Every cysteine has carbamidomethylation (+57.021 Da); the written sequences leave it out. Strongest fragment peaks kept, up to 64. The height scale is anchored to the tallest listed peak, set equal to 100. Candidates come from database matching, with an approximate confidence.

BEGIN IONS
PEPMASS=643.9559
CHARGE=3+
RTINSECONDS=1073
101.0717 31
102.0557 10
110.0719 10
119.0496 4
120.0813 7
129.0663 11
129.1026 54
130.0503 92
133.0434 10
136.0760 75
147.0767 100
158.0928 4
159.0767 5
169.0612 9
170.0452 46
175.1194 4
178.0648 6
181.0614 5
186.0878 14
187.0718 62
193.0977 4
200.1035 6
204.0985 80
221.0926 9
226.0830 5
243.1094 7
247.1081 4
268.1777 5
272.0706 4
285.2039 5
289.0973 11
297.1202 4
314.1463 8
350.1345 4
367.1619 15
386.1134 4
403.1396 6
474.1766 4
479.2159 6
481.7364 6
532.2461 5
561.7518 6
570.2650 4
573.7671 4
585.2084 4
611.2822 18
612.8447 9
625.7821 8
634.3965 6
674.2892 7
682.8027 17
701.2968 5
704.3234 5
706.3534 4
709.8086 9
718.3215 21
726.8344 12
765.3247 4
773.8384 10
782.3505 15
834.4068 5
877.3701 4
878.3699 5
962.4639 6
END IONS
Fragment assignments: 147.0767 [y1]; 204.0985 [y2]; 367.1619 [y3]; 285.2039 [b2]; 706.3534 [b5]; 834.4068 [b6]; 962.4639 [b7]; 481.7364 [b7++]; 561.7518 [b8++]; 625.7821 [b9++]; 682.8027 [b10++]; 718.3215 [b11++]; 782.3505 [b12++]; 129.0663 [y1-H2O]; 130.0503 [y1-NH3]; 186.0878 [y2-H2O]; 187.0718 [y2-NH3]; 350.1345 [y3-NH3]; 268.1777 [b2-NH3]; 674.2892 [b10-NH3++]; 709.8086 [b11-NH3++]; 773.8384 [b12-NH3++]; 193.0977 [int YG-CO]; 200.1035 [int AQ]; 221.0926 [int YG]; 243.1094 [int NQ]; 289.0973 [int QC]; 314.1463 [int QNA]; 403.1396 [int CNQ]; 474.1766 [int CQNA]; 101.0717 [imm. Q]; 120.0813 [imm. F]; 133.0434 [imm. C(cam)]; 136.0760 [imm. Y]
ID: KRFCNQQCQNAQYGQ
Chance of being right: 99%
Molecular formula: C78H120N28O26S2
Theoretical neutral mass: 1928.8370 Da
Error: +4.6 ppm
Cleavages seen: 11 of 14
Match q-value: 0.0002
Observed mass: 1928.846 Da

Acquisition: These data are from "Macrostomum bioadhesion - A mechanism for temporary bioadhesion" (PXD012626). The sample was obtained from Macrostomum lignano. Sample details: strain: DV1; material: tail tissue; extract: deglycosylated. The digestion used Lys-N. Note that the data were acquired on Q Exactive with HCD fragmentation.